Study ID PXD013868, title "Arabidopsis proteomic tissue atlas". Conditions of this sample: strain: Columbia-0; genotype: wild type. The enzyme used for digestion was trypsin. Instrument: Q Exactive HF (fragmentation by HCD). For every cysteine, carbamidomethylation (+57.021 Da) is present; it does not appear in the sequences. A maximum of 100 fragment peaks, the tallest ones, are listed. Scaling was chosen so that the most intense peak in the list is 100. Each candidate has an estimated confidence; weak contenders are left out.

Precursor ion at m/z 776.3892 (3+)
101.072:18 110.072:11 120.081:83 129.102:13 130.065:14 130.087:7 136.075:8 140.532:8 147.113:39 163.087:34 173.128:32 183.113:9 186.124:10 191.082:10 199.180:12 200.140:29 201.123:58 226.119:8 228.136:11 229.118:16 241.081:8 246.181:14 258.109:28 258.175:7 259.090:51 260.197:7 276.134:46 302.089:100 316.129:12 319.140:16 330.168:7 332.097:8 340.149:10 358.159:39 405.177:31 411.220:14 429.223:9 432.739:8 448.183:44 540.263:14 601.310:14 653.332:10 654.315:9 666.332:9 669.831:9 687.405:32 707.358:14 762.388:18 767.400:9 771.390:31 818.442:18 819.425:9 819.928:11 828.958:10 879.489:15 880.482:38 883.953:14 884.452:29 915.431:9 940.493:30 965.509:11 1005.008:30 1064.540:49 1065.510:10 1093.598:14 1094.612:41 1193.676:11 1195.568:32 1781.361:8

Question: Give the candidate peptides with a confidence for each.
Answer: [Carbamyl]-FQELESLVHHPIDYACVVK
Match probability: 85%

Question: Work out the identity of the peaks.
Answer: 101.072 (Q immonium), 110.072 (H immonium), 120.081 (F immonium), 129.102 (y1-H2O), 130.087 (y1-NH3), 136.075 (Y immonium), 147.113 (y1), 163.087 (a1), 173.128 (y3^2+), 191.082 (b1), 246.181 (y2), 319.140 (b2), 330.168 (int LES), 448.183 (b3), 601.310 (y10^2+), 669.831 (y11^2+), 767.400 (y13-NH3^2+), 819.425 (y14^2+), 819.928 (y14^2+ 13C), 883.953 (y15^2+), 884.452 (y15^2+ 13C), 940.493 (y16^2+), 1005.008 (y17^2+), 1064.540 (y9)

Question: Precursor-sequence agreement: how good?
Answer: The error is +1.8 ppm, given a calculated m/z of 776.3878.